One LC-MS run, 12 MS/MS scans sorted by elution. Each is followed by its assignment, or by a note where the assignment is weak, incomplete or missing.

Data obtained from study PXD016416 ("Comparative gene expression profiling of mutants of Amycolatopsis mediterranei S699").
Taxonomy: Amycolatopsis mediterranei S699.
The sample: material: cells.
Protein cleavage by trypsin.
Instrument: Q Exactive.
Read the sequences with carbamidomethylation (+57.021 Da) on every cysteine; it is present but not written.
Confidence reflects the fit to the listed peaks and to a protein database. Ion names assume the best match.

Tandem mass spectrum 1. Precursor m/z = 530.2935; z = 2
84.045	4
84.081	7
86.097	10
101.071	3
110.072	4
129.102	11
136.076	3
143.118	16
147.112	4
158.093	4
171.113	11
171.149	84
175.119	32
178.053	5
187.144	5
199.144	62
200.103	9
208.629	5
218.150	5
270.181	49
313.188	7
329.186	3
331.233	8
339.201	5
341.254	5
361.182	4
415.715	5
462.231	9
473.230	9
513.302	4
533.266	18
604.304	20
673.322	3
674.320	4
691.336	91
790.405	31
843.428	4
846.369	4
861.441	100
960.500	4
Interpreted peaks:
175.12: y1 +R
361.18: y3 +AD
462.23: y4 +T
533.27: y5 +A
604.30: y6 +A
691.34: y7 +S
790.41: y8 +V
861.44: y9 +A
199.14: b2 +VV
270.18: b3 +A
158.09: y1-NH3
673.32: y7-H2O
843.43: y9-H2O
171.15: a2
143.12: internal VA-CO
171.11: internal VA
Sequences that fit:
1) VVAVSAATADR - 0.99
PTMs: none

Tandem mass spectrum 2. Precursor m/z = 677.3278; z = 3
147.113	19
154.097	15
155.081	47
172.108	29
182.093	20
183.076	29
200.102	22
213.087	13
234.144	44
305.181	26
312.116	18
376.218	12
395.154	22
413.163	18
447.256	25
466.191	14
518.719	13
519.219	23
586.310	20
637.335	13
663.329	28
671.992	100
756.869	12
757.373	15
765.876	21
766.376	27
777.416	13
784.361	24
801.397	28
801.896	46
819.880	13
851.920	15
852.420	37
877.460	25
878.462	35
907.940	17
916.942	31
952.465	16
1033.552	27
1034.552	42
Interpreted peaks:
147.11: y1 +K
234.14: y2 +S
305.18: y3 +A
376.22: y4 +A
447.26: y5 +A
663.33: y7 +TD
877.46: y9 +TL
1033.55: y11 +GV
200.10: b2 +QA
182.09: b2-H2O
183.08: b2-NH3
312.12: b3-NH3
413.16: b4-NH3
518.72: b10-H2O(2+)
172.11: a2
Sequences that fit:
1) QAETAEETHGVTLTDAAASK - 0.90
PTMs: none

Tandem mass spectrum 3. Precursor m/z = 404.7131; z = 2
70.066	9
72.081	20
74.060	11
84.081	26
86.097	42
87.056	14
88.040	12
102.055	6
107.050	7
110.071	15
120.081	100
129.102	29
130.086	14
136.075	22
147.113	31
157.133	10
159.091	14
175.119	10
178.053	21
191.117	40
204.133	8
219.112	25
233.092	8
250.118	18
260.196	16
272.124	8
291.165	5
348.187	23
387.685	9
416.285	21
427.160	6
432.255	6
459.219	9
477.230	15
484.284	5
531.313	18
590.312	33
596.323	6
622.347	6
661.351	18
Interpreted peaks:
147.11: y1 +K
204.13: y2 +G
291.17: y3 +S
348.19: y4 +G
477.23: y5 +E
590.31: y6 +L
661.35: y7 +A
219.11: b2 +FA
129.10: y1-H2O
130.09: y1-NH3
459.22: y5-H2O
191.12: a2
84.08: imm. K-NH3
86.10: imm. L/I
102.06: imm. E
120.08: imm. F
Sequences that fit:
1) FALEGSGK - 0.99
PTMs: none

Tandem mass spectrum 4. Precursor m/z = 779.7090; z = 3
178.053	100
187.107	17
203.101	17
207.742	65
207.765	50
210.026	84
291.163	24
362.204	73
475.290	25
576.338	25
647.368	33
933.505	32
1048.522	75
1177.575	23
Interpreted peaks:
291.16: y3 +GSK
362.20: y4 +A
475.29: y5 +I
576.34: y6 +T
647.37: y7 +A
933.51: y10 +GTQ
1048.52: y11 +D
1177.58: y12 +E
187.11: internal VS
203.10: internal TT
Sequences that fit:
1) GGQDDSLVSVTTEDGTQATIAGSK - 0.90
PTMs: none

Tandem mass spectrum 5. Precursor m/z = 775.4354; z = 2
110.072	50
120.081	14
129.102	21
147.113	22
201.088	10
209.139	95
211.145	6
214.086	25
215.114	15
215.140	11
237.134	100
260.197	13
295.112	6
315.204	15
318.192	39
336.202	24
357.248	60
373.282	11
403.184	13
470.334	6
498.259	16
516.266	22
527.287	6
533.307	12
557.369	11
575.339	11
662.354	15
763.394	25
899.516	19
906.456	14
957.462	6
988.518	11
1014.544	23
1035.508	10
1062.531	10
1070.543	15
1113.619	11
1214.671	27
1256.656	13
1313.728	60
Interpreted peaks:
147.11: y1 +K
260.20: y2 +L
357.25: y3 +P
470.33: y4 +L
557.37: y5 +S
899.52: y9
1014.54: y10 +D
1113.62: y11 +V
1214.67: y12 +T
1313.73: y13 +V
237.13: b2 +HV
336.20: b3 +V
129.10: y1-H2O
318.19: b3-H2O
1062.53: b11-H2O
209.14: a2
211.15: internal LP
110.07: imm. H
Sequences that fit:
1) HVVTVDGADVSLPLK - 0.99
PTMs: none

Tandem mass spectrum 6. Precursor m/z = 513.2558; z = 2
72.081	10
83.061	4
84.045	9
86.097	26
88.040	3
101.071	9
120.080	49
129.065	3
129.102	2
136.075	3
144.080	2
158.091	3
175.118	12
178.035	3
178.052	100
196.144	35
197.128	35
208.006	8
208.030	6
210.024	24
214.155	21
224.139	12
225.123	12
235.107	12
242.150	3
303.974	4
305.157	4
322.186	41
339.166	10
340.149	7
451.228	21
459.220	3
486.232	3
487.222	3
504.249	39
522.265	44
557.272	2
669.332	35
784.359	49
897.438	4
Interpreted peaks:
175.12: y1 +R
322.19: y2 +F
451.23: y3 +E
522.27: y4 +A
669.33: y5 +F
784.36: y6 +D
897.44: y7 +L
242.15: b2 +QL
504.25: b4 +DF
158.09: y1-NH3
305.16: y2-NH3
224.14: b2-H2O
225.12: b2-NH3
339.17: b3-H2O
340.15: b3-NH3
486.23: b4-H2O
487.22: b4-NH3
557.27: b5-H2O
101.07: a1
214.16: a2
84.05: imm. E-H2O
86.10: imm. L/I
88.04: imm. D
120.08: imm. F
Sequences that fit:
1) QLDFAEFR - 0.99
PTMs: none

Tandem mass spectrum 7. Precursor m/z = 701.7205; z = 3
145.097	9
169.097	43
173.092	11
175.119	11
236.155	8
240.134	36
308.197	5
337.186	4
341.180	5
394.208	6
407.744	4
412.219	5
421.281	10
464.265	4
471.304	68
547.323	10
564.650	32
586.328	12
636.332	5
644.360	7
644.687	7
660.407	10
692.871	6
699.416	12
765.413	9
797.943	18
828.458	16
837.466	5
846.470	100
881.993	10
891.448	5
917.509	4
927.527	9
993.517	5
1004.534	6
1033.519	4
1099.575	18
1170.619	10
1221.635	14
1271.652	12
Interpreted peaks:
175.12: y1 +R
471.30: y4 +PAK
236.16: y4(2+)
586.33: y5 +D
699.42: y6 +L
828.46: y7 +E
927.53: y8 +V
464.27: y8(2+)
1099.58: y10 +GD
1170.62: y11 +A
1271.65: y12 +T
636.33: y12(2+)
692.87: y13(2+) +L
797.94: y15(2+) +PL
846.47: y16(2+) +P
881.99: y17(2+) +A
917.51: y18(2+) +A
644.36: y19(3+) +P
173.09: b2 +AT
341.18: b4 +PA
412.22: b5 +A
837.47: y16-H2O(2+)
394.21: b5-H2O
145.10: a2
169.10: internal PA
240.13: internal PAA
308.20: internal PPL
337.19: internal PAAP
421.28: internal PPLL
547.32: internal PAAPPL
Sequences that fit:
1) ATPAAPPLLTAGDVELDPAKR - 0.99
PTMs: none

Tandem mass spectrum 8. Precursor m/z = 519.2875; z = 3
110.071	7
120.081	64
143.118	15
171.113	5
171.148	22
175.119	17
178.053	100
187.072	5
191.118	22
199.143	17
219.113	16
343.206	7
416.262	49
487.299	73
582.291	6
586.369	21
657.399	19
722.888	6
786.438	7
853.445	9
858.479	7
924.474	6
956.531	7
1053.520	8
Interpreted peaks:
175.12: y1 +R
416.26: y4 +GIA
487.30: y5 +A
586.37: y6 +V
657.40: y7 +A
786.44: y8 +E
199.14: b2 +VV
582.29: b7-H2O
171.15: a2
143.12: internal VA-CO
171.11: internal VA
187.07: internal GE
Sequences that fit:
1) VVGEAGSVAEAVAGIAR - 0.90
PTMs: none

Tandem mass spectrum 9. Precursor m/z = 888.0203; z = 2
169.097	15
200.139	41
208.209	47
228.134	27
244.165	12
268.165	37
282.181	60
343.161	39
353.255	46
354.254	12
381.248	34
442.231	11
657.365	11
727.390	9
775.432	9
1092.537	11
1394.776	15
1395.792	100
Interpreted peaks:
244.17: y2 +PK
727.39: y7
1394.78: y14
282.18: b3 +LPA
381.25: b4 +V
353.26: a4
268.17: internal PAV
Sequences that fit:
1) LPAVPSTVLVAAPDVTPK - 0.60

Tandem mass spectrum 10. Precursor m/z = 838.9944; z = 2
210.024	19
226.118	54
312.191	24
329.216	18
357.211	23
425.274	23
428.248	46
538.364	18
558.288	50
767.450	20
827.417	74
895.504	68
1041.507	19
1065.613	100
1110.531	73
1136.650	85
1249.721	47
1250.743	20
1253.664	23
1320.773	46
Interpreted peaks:
767.45: y7
895.50: y9 +GA
1065.61: y11 +GL
1136.65: y12 +A
1249.72: y13 +L
1320.77: y14 +A
357.21: b4
428.25: b5 +A
226.12: b3-H2O
329.22: a4
Sequences that fit:
1) ATAIALAGLGAHVVLSGR - 0.90
PTMs: none
Probably co-isolated: TPLLLVDVPATPGAADK, 2+, precursor 839.47. Ions: b3 312.19, b4 425.27, y6 558.29, y9 827.42, y13 1253.66

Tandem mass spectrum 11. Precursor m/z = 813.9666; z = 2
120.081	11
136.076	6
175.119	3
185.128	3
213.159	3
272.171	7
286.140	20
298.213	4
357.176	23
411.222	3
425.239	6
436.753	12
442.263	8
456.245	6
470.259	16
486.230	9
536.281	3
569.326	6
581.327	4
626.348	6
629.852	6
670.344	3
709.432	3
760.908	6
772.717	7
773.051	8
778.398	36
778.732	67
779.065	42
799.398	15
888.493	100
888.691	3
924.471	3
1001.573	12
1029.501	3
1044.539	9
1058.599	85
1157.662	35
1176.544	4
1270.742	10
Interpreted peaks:
175.12: y1 +R
272.17: y2 +P
536.28: y4 +YT
888.49: y8
1001.57: y9 +L
1058.60: y10 +G
1157.66: y11 +V
1270.74: y12 +L
286.14: b3 +GDL
357.18: b4 +A
470.26: b5 +L
569.33: b6 +V
626.35: b7 +G
442.26: a5
185.13: internal LA
213.16: internal LV
298.21: internal LAL
136.08: imm. Y
Sequences that fit:
1) GDLALVGLPGVVYTPR - 0.99
PTMs: none

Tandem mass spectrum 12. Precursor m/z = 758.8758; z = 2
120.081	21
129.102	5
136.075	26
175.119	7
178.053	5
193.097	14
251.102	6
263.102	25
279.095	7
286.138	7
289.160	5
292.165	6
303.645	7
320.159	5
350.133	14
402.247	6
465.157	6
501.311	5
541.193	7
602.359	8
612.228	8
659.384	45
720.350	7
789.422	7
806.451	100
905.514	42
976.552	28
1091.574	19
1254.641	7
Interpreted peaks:
175.12: y1 +R
289.16: y2 +N
402.25: y3 +L
501.31: y4 +V
602.36: y5 +T
659.38: y6 +G
806.45: y7 +F
905.51: y8 +V
976.55: y9 +A
1091.57: y10 +D
1254.64: y11 +Y
263.10: b2 +FD
541.19: b4 +YD
612.23: b5 +A
789.42: y7-NH3
251.10: internal DY-CO
279.10: internal DY
286.14: internal DAV
350.13: internal YDA
465.16: internal DYDA
120.08: imm. F
136.08: imm. Y
Sequences that fit:
1) FDYDAVFGTVLNR - 0.99
PTMs: none